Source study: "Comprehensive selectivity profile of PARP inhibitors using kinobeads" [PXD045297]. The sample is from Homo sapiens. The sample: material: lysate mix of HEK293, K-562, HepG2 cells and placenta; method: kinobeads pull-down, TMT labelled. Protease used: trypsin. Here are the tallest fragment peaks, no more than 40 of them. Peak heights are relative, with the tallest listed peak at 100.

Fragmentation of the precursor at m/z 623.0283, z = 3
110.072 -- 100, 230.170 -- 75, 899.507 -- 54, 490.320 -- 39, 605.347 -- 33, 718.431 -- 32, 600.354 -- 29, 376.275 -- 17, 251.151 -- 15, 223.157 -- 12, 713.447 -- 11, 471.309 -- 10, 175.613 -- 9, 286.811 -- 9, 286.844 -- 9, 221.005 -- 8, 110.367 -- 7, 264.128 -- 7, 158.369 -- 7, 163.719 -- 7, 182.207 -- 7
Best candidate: (tmt)-LGAQ(deam)LADLHLDNK(tmt)
Conf.: almost certain, 98%
Monoisotopic mass: 1866.0617 Da; Explained intensity: 86%; Backbone bonds with an ion: 8 of 12; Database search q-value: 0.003; From protein: Ketosamine-3-kinase (FN3KRP, Q9HA64); Taxon: Homo sapiens
Fragment annotation:
110.072 -- 100 = imm H, 230.170 -- 75 = whole tag, 899.507 -- 54 = b7, 490.320 -- 39 = y2, 605.347 -- 33 = y3, 718.431 -- 32 = y4, 600.354 -- 29 = b4, 376.275 -- 17 = y1, 251.151 -- 15 = internal-LH, 223.157 -- 12 = internal-LH-CO, 713.447 -- 11 = b5, 471.309 -- 10 = b3, 175.613 -- 9 = ?, 286.811 -- 9 = ?, 286.844 -- 9 = ?, 221.005 -- 8 = ?, 110.367 -- 7 = ?, 264.128 -- 7 = ?, 158.369 -- 7 = ?, 163.719 -- 7 = ?, 182.207 -- 7 = ?